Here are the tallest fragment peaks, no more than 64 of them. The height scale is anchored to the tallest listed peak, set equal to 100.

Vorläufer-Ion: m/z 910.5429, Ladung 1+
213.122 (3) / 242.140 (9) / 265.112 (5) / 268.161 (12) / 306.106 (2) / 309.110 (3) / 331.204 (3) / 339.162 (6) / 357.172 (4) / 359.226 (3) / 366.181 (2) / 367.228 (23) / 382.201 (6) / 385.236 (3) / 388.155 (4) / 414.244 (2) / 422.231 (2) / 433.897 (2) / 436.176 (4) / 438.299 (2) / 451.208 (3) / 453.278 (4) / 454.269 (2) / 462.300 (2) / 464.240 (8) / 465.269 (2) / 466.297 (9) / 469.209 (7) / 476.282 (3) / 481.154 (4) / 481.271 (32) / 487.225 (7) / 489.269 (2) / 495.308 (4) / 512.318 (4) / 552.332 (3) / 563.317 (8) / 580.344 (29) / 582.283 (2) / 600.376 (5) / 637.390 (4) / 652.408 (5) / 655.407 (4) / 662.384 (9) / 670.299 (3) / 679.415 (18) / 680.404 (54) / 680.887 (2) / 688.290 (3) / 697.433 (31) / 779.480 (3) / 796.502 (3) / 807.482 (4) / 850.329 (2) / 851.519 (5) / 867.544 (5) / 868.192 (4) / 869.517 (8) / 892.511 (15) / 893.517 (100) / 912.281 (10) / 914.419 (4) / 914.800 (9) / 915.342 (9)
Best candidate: NVPAVVVGR (leaning, 80%); NVPRLVNV (doubtful, 20%)
The evidence is split between these peptides.
Peak assignments, assuming the first:
268.161: int. VPA
331.204: y3
367.228: int. VPAV
382.201: b4
453.278: a5
464.240: b5-17
466.297: int. PAVVV
481.271: b5
512.318: y5-17
563.317: b6-17
580.344: b6
600.376: y6
662.384: b7-17
679.415: b7
680.404: y7-17
697.433: y7
779.480: y8-17
796.502: y8
892.511: prec-18
893.517: prec-17

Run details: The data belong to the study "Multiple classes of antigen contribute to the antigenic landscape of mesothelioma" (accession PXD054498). Sample organism: Homo sapiens. Experimental condition: material: pleural effusion cells; clinical group: epithelioid malignant pleural mesothelioma; extract: HLA class I peptides (W6/32 immunoprecipitation). Protease: none. The mass spectrometer was Bruker Daltonics timsTOF series.